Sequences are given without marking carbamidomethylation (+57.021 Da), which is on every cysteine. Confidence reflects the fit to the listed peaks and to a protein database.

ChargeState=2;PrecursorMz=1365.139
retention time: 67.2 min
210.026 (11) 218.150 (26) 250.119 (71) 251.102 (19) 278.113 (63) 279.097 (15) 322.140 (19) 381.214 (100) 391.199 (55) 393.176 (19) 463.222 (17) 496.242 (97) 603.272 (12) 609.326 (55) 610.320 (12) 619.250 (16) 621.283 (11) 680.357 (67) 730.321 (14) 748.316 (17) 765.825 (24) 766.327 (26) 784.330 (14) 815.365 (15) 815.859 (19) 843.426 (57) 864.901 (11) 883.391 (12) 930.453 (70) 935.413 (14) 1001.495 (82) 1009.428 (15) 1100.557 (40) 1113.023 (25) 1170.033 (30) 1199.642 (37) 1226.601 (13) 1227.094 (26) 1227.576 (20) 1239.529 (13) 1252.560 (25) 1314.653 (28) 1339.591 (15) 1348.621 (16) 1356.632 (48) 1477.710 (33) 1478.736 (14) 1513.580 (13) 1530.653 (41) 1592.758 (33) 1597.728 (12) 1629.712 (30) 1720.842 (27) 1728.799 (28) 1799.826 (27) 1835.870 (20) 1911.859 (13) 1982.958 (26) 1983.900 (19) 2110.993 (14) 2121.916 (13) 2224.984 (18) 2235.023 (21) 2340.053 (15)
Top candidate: NYINGGQFDKDYDVVASYAIDYAK [high]
PTMs: none
Theoretical neutral mass: 2728.2657 Da
Intensity explained: 82%
Bond coverage: 20 of 23
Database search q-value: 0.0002
Matched peaks: 218.150 (y2) | 381.214 (y3) | 496.242 (y4) | 609.326 (y5) | 680.357 (y6) | 843.426 (y7) | 930.453 (y8) | 1001.495 (y9) | 1100.557 (y10) | 1199.642 (y11) | 1314.653 (y12) | 1477.710 (y13) | 1592.758 (y14) | 1720.842 (y15) | 1835.870 (y16) | 1982.958 (y17) | 2110.993 (y18) | 1113.023 (y20^2) | 1170.033 (y21^2) | 1226.601 (y22^2) | 278.113 (b2) | 391.199 (b3) | 1009.428 (b9) | 1252.560 (b11) | 1530.653 (b13) | 765.825 (b13^2) | 1629.712 (b14) | 815.365 (b14^2) | 1728.799 (b15) | 864.901 (b15^2) | 1799.826 (b16) | 730.321 (b7-NH3) | 935.413 (b17-NH3^2) | 250.119 (a2) | 1356.632 (precursor-NH3^2) | 251.102 (internal-SY) | 279.097 (internal-DY) | 322.140 (internal-ASY) | 393.176 (internal-ASYA) | 463.222 (internal-YAID) | 766.327 (b13^2 isotope) | 1227.094 (y22^2 isotope)

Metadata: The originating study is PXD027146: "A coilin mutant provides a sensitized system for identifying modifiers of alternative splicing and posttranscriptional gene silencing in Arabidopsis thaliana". The biological material was derived from Arabidopsis thaliana. Sample conditions: strain: Col-0; material: seedlings; time: 2 weeks old. Proteolysis: trypsin. Instrument = Q Exactive; fragmentation = HCD.